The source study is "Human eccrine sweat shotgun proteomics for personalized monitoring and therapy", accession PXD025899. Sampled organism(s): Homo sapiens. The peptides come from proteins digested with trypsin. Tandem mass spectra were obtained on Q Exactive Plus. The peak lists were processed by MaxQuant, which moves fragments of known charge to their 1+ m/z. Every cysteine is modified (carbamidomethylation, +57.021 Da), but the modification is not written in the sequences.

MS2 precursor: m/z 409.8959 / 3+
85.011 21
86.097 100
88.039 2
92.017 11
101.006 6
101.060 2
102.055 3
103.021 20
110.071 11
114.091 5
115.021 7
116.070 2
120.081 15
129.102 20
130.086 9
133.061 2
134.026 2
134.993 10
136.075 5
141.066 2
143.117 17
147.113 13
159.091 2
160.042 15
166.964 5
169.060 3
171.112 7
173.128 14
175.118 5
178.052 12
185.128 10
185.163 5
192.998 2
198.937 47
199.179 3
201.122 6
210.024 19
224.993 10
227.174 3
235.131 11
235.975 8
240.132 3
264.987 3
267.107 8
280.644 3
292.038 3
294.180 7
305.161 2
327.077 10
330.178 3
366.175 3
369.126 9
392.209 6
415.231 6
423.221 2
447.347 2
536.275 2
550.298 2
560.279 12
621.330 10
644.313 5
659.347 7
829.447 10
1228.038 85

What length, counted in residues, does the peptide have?
The peptide has 11 residues.

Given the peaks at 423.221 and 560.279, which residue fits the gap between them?
The residue matching the gap of 137.058 is histidine (H), residue mass 137.059.

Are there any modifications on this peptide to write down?
No.

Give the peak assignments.
86.10 = imm(L/I), 102.06 = a(1), 110.07 = imm(H), 120.08 = imm(F), 129.10 = y(1)-H2O, 130.09 = y(1)-NH3, 147.11 = y(1), 169.06 = b(2)-H2O, 280.64 = y(4)++, 294.18 = y(2), 330.18 = y(5)++, 366.18 = int VHE, 415.23 = y(7)++, 423.22 = y(3), 560.28 = y(4), 659.35 = y(5), 829.45 = y(7)

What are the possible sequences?
EGVLGLVHEFK (prob. 99%)

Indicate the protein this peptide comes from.
V-set domain-containing T-cell activation inhibitor 1 (VTCN1, Q7Z7D3), residues 74 to 84.

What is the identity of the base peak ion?
That peak, m/z 86.097, is imm(L/I): the immonium ion of leucine or isoleucine.

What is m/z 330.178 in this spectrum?
For m/z 330.178, the assignment is y(5)++: the last 5 residues (VHEFK), charge 2+.